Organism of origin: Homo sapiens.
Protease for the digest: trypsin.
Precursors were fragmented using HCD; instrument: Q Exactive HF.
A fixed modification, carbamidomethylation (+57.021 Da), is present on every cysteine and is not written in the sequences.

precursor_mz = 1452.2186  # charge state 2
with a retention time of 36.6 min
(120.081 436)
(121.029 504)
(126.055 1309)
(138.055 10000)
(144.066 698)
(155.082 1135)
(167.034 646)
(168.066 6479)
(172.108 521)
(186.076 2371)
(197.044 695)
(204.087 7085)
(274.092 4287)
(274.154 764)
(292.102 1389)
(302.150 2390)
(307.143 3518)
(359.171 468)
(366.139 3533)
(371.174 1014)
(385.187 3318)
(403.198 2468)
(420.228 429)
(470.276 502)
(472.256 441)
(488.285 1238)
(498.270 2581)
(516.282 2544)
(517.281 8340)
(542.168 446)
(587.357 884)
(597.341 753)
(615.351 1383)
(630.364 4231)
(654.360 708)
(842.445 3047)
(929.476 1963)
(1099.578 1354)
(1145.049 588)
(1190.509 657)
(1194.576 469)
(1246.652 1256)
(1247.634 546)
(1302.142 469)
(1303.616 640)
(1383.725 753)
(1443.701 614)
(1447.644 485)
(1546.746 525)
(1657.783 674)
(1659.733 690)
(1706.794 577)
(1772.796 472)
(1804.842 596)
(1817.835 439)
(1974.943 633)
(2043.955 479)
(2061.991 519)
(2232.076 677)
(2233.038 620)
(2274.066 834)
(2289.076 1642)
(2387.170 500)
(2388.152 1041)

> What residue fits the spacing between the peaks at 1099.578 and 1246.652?
The gap comes to 147.074. The residue that fits is phenylalanine (F), residue mass 147.068.

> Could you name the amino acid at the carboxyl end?
Lysine, i.e. K.

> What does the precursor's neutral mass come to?
2902.423 Da, where the mass equals 2 times (m/z − 1.00728).

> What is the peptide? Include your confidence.
PGFTIVGPNSVQCYHFGLSPDLPICK (confidence 99%)

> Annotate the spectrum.
y(2) = 307.143 | y(3) = 420.228 | y(4) = 517.281 | y(5) = 630.364 | y(7) = 842.445 | y(8) = 929.476 | y(10) = 1099.578 | y(11) = 1246.652 | y(14) = 1706.794 | y(19) = 2232.076 | y(20) = 2289.076 | y(20)++ = 1145.049 | y(21) = 2388.152 | y(21)++ = 1194.576 | b(2) = 155.082 | b(3) = 302.150 | b(4) = 403.198 | b(5) = 516.282 | b(6) = 615.351 | b(15) = 1657.783 | b(16) = 1804.842 | b(18) = 1974.943 | b(19) = 2061.991 | b(21) = 2274.066 | b(22) = 2387.170 | y(15)-NH3 = 1817.835 | b(4)-H2O = 385.187 | b(5)-H2O = 498.270 | b(6)-H2O = 597.341 | b(7)-H2O = 654.360 | b(19)-H2O = 2043.955 | a(3) = 274.154 | a(5) = 488.285 | a(6) = 587.357 | prec-NH3++ = 1443.701 | int. PIC = 371.174 | imm F = 120.081

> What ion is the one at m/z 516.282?
You are looking at b(5) at m/z 516.282, which corresponds to the first 5 residues (PGFTI), charge 1+.